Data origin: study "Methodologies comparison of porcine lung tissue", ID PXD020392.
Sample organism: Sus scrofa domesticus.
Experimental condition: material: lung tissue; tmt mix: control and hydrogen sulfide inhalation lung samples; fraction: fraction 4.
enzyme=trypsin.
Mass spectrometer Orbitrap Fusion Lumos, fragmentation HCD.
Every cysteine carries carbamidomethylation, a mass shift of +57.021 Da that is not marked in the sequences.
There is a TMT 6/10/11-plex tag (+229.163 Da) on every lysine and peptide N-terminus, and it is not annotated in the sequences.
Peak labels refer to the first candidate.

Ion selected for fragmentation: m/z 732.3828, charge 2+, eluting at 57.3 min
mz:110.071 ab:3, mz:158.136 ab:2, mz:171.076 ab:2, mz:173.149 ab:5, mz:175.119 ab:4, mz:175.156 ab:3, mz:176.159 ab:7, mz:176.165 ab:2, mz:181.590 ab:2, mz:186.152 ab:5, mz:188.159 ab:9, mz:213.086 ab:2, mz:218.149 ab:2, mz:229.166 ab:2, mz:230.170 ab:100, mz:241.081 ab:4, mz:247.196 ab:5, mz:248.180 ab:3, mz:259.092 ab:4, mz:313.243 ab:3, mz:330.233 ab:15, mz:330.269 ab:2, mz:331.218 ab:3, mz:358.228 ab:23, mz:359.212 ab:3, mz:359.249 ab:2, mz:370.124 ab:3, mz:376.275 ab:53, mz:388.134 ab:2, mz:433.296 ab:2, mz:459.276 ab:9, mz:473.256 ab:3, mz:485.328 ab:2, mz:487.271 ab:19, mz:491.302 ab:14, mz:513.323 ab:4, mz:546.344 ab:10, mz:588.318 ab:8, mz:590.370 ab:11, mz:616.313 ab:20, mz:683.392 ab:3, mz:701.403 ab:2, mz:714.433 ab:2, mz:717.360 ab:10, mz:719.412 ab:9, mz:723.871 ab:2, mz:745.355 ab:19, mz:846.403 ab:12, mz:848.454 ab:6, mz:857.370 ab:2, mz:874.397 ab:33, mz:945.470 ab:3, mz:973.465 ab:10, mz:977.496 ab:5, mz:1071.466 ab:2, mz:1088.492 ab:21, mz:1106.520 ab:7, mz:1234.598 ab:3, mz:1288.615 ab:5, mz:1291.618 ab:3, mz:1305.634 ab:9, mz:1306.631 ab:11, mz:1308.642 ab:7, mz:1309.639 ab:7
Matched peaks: 230.170: tag ion, 241.081: internal-EE-H2O, 259.092: internal-EE, 330.233: a1, 358.228: b1, 359.249: y1-NH3, 370.124: internal-EEE-H2O, 376.275: y1, 388.134: internal-EEE, 459.276: a2, 487.271: b2, 491.302: y2, 588.318: a3, 590.370: y3, 616.313: b3, 701.403: y4-H2O, 717.360: a4, 719.412: y4, 723.871: precursor-NH3^2, 745.355: b4, 846.403: a5, 848.454: y5, 857.370: b5-NH3, 874.397: b5, 945.470: a6, 973.465: b6, 977.496: y6, 1071.466: b7-NH3, 1088.492: b7
Match: QEEEEVDK
Assignment confidence: firm
Mods: only the fixed ones
Monoisotopic mass: 1462.7557 Da
Error: -3.2 ppm
Matched intensity: 74%
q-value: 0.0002
Protein's organism: Sus scrofa
Precursor neutral mass: 1462.751 Da
Order not shown by the fragments: none